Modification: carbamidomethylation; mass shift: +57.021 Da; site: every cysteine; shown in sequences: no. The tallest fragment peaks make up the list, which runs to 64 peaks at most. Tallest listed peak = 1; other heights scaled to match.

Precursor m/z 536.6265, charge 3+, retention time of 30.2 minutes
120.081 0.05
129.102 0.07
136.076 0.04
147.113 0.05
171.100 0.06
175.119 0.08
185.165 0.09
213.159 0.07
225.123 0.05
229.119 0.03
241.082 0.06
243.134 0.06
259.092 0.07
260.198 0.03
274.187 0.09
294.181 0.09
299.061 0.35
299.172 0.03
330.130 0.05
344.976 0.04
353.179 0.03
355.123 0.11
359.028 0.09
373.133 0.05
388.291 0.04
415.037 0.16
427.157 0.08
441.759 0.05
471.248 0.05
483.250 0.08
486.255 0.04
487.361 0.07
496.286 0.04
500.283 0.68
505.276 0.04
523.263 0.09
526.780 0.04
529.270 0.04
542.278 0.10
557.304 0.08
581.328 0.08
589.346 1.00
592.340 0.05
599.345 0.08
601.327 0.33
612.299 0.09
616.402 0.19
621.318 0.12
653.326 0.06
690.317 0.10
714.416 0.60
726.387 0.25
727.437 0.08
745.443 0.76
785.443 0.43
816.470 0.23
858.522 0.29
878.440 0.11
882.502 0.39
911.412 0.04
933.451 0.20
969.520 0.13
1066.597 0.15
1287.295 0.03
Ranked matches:
1. LVEEAPSPALTPEVR, probability 99%
Calculated mass: 1606.8566 Da
Precursor mass error: +0.6 ppm
Bond coverage: 11 of 14
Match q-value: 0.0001
Marked peaks: 175.12 [y1+], 185.17 [a2+], 213.16 [b2+], 274.19 [y2+], 330.13 [internal EEA], 353.18 [internal APSP], 441.76 [y8++], 471.25 [b4+], 483.25 [y4-NH3+], 500.28 [y4+], 542.28 [b5+], 601.33 [y5+], 621.32 [b6-H2O+], 714.42 [y6+], 785.44 [y7+], 882.50 [y8+], 969.52 [y9+], 1066.60 [y10+]

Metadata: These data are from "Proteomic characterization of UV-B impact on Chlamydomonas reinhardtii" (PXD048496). Source species: Chlamydomonas reinhardtii. Experimental condition: material: cells, membrane-enriched pellet; treatment: control (UV-B blocked); time: 16 h; medium: High Salt Medium. The protease used was trypsin. Instrument for these spectra: Q Exactive HF.